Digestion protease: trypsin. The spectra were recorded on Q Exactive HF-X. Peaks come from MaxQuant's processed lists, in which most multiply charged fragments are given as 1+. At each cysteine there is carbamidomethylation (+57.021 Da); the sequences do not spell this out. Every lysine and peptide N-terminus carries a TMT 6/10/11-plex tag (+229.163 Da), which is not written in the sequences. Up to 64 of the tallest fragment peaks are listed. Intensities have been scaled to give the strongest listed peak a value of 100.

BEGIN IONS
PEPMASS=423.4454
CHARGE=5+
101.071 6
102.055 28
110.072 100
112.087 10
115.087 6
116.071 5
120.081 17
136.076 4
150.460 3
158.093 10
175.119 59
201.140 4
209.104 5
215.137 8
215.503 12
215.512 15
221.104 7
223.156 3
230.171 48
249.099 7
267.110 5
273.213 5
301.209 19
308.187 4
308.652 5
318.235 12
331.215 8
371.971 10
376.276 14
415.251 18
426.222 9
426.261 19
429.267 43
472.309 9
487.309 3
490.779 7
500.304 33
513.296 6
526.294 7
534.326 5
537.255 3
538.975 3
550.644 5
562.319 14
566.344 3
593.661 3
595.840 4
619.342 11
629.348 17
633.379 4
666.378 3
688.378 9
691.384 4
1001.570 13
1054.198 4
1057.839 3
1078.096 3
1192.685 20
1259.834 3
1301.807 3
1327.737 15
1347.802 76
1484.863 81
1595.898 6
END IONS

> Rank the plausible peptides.
AQAEHAEKEKER, confident

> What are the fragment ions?
175.12  y1+
331.22  y3++
426.26  y6+++
1347.80  y7+
1484.86  y8+
562.32  y10+++
301.21  b1+
429.27  b2+
500.30  b3+
629.35  b4+
158.09  y1-NH3+
1595.90  y9-H2O+
273.21  a1+
472.31  a3+
209.10  internal HA
249.10  internal EH-H2O
267.11  internal EH
487.31  internal EK
101.07  immonium Q
102.06  immonium E
110.07  immonium H
112.09  immonium R-NH3
230.17  cleaved tag

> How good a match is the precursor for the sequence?
From the calculated m/z, 423.4452, an error of +0.5 ppm follows.

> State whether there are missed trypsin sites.
The missed-cleavage count is 2, with no cut after K8 and K10.